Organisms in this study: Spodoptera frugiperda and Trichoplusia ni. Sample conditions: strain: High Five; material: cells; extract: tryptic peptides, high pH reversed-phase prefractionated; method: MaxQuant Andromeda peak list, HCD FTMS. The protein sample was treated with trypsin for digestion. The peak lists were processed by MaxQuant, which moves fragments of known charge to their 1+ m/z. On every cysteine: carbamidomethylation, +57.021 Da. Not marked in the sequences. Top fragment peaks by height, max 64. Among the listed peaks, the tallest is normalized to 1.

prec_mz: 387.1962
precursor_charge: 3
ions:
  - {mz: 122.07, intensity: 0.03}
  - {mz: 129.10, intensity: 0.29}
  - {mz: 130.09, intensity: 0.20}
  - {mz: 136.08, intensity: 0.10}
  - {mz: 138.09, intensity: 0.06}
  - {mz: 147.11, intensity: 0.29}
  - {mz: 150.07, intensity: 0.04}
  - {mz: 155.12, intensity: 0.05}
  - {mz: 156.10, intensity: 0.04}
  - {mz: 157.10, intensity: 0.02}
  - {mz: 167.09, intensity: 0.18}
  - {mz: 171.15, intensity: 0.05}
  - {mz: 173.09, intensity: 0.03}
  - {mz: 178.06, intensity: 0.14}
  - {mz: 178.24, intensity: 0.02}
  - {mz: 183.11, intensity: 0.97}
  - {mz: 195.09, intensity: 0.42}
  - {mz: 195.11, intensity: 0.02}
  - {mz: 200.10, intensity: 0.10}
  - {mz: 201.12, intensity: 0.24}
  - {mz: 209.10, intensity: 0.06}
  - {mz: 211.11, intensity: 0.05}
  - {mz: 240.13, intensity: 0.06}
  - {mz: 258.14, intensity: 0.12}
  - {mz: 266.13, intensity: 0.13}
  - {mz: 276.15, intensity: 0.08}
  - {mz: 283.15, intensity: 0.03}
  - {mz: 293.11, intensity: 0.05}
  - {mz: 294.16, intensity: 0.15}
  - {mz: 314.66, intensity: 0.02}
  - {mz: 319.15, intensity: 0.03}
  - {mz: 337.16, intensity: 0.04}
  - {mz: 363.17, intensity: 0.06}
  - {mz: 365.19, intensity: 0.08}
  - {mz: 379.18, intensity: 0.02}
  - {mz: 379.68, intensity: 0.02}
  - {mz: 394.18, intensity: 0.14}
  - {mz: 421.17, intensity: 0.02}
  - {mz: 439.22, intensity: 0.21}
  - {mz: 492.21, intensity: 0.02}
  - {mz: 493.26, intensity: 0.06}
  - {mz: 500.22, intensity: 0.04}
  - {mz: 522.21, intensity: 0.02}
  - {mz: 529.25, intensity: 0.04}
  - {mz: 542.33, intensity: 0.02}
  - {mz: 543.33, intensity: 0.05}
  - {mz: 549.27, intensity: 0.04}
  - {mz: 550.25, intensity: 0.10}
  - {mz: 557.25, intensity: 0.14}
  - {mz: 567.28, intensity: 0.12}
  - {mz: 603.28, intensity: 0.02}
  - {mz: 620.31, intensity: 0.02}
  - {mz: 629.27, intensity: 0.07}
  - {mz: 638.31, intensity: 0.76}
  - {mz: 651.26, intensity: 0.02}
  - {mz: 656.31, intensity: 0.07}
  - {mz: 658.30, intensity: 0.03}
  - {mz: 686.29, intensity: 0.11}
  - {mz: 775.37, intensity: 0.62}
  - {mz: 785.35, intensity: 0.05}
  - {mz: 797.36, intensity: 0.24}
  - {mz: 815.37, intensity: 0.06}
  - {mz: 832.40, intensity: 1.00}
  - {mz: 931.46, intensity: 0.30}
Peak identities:
- 147.11: y1 +K
- 276.15: y2 +E
- 439.22: y3 +Y
- 567.28: y4 +Q
- 638.31: y5 +A
- 775.37: y6 +H
- 832.40: y7 +G
- 931.46: y8 +V
- 129.10: y1-H2O
- 130.09: y1-NH3
- 258.14: y2-H2O
- 549.27: y4-H2O
- 550.25: y4-NH3
- 620.31: y5-H2O
- 379.18: y6-H2O(2+)
- 815.37: y7-NH3
- 211.11: b2-H2O
- 201.12: a2
- 157.10: VG internal
- 167.09: GH-CO internal
- 195.09: GH internal
- 200.10: AQ internal
- 209.10: HA internal
- 266.13: GHA internal
- 293.11: YE internal
- 294.16: VGH internal
- 337.16: HAQ internal
- 363.17: AQY internal
- 365.19: VGHA internal
- 394.18: GHAQ internal
- 421.17: QYE internal
- 492.21: AQYE internal
- 500.22: HAQY internal
- 136.08: imm Y
Hits:
#1 EVVGHAQYEK: 0.99
PTMs: none
Mass error: -0.1 ppm
Backbone bonds with an ion: 8 of 9
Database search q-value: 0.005